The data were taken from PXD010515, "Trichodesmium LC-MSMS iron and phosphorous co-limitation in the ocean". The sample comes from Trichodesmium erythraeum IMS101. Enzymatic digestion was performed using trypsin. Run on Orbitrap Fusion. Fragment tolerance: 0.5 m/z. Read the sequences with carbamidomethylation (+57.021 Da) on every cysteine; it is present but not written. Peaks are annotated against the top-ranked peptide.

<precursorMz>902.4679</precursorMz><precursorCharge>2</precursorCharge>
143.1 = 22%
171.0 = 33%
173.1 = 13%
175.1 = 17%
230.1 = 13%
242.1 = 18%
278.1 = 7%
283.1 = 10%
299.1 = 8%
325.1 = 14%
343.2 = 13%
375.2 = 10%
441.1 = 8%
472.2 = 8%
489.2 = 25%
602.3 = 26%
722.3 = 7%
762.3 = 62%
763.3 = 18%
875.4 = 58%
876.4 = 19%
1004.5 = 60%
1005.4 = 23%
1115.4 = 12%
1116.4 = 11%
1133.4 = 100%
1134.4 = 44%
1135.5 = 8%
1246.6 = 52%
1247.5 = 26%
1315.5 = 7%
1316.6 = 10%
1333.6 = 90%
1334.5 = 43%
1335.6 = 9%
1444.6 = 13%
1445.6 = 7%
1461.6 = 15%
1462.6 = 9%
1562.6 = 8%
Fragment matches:
143.1 a2
171.0 b2
175.1 y1
242.1 b3
325.1 b4-H2O
343.2 b4
375.2 y3
472.2 y4-NH3
489.2 y4
602.3 y5
722.3 y12-H2O²⁺
762.3 y6
763.3 y6 isotope
875.4 y7
876.4 y7 isotope
1004.5 y8
1005.4 y8 isotope
1115.4 y9-H2O
1133.4 y9
1134.4 y9 isotope
1246.6 y10
1247.5 y10 isotope
1315.5 b12
1316.6 y11-NH3
1333.6 y11
1334.5 y11 isotope
1444.6 y12-NH3
1445.6 y12-NH3 isotope
1461.6 y12
1462.6 y12 isotope
1562.6 y13
Peptide candidates:
1. AVATQSLEELCINSIR (99%)
Molecular formula: C75H130N22O27S
Intensity explained: 91%
Bonds covered: 13 of 15
Organism: Trichodesmium erythraeum
Measured neutral mass: 1802.921 Da